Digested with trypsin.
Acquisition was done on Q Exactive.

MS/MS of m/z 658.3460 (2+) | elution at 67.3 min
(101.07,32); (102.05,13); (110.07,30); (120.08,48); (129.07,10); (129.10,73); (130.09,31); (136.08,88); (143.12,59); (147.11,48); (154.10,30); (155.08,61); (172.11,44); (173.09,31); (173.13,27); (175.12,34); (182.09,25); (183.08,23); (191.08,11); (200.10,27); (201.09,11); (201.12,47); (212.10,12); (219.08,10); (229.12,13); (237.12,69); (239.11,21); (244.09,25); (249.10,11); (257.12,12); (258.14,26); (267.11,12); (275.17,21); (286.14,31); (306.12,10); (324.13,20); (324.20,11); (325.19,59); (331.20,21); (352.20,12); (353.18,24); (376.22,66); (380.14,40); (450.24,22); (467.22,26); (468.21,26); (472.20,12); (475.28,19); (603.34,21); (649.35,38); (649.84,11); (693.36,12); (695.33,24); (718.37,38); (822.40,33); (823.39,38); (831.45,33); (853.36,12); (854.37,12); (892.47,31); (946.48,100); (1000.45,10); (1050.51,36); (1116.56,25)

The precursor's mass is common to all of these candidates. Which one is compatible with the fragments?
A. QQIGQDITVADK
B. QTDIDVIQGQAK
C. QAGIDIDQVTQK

Candidate C. Count the b and y ions that match: 3 for A, 1 for B and 10 for C.

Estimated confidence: secure
Fragment annotation:
m/z 101.07: a1+
m/z 129.07: int AG
m/z 129.10: y1-H2O+
m/z 130.09: y1-NH3+
m/z 147.11: y1+
m/z 172.11: a2+
m/z 173.13: int VT-CO
m/z 182.09: b2-H2O+
m/z 183.08: b2-NH3+
m/z 200.10: b2+
m/z 201.12: int VT
m/z 229.12: int ID
m/z 239.11: b3-H2O+
m/z 244.09: int DQ
m/z 257.12: b3+
m/z 258.14: y2-NH3+
m/z 275.17: y2+
m/z 286.14: int GID
m/z 352.20: b4-H2O+
m/z 353.18: b4-NH3+
m/z 376.22: y3+
m/z 467.22: b5-H2O+
m/z 468.21: b5-NH3+
m/z 472.20: int DIDQ
m/z 475.28: y4+
m/z 603.34: y5+
m/z 649.84: precursor-NH3++
m/z 695.33: b7-H2O+
m/z 718.37: y6+
m/z 823.39: b8-H2O+
m/z 831.45: y7+
m/z 946.48: y8+